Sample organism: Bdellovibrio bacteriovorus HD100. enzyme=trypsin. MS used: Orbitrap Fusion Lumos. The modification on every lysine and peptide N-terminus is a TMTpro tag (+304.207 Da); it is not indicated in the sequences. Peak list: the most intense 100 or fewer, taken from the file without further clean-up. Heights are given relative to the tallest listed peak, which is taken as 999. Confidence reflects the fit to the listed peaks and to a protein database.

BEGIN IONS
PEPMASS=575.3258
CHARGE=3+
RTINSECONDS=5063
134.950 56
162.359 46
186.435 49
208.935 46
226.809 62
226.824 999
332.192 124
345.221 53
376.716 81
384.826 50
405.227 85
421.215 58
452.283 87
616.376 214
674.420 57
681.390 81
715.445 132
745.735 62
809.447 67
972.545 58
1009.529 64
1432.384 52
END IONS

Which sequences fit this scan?
FTQAGAEVSALLGR (99%)

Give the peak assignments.
mz,ion
345.22,y3
616.38,y6
715.45,y7
972.55,y10
452.28,b1
681.39,b3
809.45,b5
1009.53,b7